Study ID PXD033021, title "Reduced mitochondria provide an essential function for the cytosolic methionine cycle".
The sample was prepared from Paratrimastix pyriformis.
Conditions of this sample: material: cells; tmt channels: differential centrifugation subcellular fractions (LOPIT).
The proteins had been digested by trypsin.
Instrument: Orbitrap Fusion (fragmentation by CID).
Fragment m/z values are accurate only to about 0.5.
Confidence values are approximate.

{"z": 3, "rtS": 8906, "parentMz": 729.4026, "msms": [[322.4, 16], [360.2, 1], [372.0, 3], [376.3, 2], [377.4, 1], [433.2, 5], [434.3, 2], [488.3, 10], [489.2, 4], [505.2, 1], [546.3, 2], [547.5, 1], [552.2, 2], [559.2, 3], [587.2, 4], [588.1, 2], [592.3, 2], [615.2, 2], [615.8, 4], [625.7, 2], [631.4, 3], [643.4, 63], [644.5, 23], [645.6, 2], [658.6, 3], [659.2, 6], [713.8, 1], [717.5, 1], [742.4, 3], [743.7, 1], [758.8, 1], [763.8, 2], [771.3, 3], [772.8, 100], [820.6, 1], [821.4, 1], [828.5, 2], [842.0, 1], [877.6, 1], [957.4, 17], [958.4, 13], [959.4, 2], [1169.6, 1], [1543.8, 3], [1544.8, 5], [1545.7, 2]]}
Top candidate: [TMT6plex]-TLDPDWPDFQVPLGK[TMT6plex] [confident, 99%]
PTMs: a TMT 6/10/11-plex tag on the N-terminus and a TMT 6/10/11-plex tag on K15
Formula: C97[13C]8H158N20[15N]2O28
Precursor mass error: +1.6 ppm
Intensity explained: 81%
Bond coverage: 9 of 14
Protein: Nicotinic receptor-associated protein 1 (PAPYR_5258, A0ABQ8UIB4)
Residues: 211-225
Taxon: Paratrimastix pyriformis
Measured neutral mass: 2185.186 Da
Order not fixed by the main ion series: T1-D3, P4-D5, P7-D8, G14-K15
Ions assigned: y2+ 433.2, y3+ 546.3, y4+ 643.4, y4++ 322.4, y5+ 742.4, y5++ 372.0, y9++ 615.8, b3+ 559.2, b5+ 771.3, b6+ 957.4, b8+ 1169.6, b9++ 659.2, b11+ 1543.8, b11++ 772.8, y2+ isotope 434.3, y3+ isotope 547.5, y4+ isotope 644.5, b6+ isotope 958.4